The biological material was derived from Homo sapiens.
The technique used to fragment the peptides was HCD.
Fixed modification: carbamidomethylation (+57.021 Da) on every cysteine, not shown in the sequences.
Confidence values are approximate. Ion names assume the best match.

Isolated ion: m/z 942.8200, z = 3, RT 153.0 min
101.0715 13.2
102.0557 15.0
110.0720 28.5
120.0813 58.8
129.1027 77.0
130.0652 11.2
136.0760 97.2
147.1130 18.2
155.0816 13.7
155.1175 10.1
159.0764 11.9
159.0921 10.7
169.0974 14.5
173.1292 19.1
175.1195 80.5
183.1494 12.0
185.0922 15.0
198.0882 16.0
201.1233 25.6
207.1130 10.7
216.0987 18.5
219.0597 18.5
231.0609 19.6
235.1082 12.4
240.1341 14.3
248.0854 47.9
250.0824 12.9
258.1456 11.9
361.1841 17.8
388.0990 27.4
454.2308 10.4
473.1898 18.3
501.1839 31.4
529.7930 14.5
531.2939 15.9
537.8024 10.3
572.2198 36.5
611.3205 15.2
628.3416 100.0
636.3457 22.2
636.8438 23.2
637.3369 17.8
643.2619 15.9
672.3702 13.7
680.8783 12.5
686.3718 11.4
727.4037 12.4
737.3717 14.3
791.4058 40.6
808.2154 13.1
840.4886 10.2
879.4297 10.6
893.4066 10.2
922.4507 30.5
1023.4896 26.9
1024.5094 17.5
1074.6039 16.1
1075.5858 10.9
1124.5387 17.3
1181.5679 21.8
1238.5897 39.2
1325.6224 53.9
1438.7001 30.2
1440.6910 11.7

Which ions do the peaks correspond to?
175.1195 y1; 361.1841 y3; 531.2939 y5; 628.3416 y6; 791.4058 y7; 922.4507 y8; 1023.4896 y9; 1124.5387 y10; 1181.5679 y11; 1238.5897 y12; 1325.6224 y13; 1438.7001 y14; 727.4037 b6; 840.4886 b7; 1074.6039 b9; 537.8024 b9(2+); 611.3205 y6-NH3; 636.3457 b11-H2O(2+); 636.8438 b11-NH3(2+); 686.3718 b12-NH3(2+); 155.0816 internal PG; 159.0764 internal GT; 173.1292 internal TV-CO; 198.0882 internal NT-H2O; 201.1233 internal TV; 207.1130 internal YA-CO; 216.0987 internal NT; 235.1082 internal YA; 240.1341 internal LSG-H2O; 258.1456 internal LSG; 454.2308 internal PGIAD; 136.0760 imm. Y

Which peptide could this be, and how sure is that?
VDIRKDLYANTVLSGGTTMYPGIADR - 0.99

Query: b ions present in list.
b6, b7 and b9.

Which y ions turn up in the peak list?
y1, y3, y5, y6, y7, y8, y9, y10, y11, y12, y13 and y14.

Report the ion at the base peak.
m/z 628.3416 is assigned as y6, that is, the last 6 residues (PGIADR), charge 1+.